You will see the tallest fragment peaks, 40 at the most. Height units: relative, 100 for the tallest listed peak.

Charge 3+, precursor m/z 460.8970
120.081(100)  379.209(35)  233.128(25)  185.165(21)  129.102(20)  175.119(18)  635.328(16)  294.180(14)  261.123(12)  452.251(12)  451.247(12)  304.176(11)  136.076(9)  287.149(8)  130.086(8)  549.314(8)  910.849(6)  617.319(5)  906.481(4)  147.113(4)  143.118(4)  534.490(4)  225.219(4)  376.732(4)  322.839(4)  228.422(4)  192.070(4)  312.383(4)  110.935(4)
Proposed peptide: FRFPSFM(ox)SAFK (99%)
Modified residues: oxidation on M7
Chemical formula: C67H93N15O15S
Calculated monoisotopic mass: 1379.6696 Da
Mass error: -0.3 ppm
Measured neutral mass: 1379.669 Da
Order taken from the database: P4-S5, F6-M7, S8-A9
Labelled peaks: 120.081 [imm. F]; 129.102 [y1-H2O]; 130.086 [y1-NH3]; 147.113 [y1]; 287.149 [b2-NH3]; 294.180 [y2]; 304.176 [b2]; 451.247 [b3]; 452.251 [y4]; 617.319 [y10^2]; 635.328 [b5]

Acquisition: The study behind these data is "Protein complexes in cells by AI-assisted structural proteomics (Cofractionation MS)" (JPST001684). Taxon: Bacillus subtilis subsp. subtilis str. 168. Sample conditions: strain: 168. Digestion enzyme: trypsin. Note that the instrument was Q Exactive.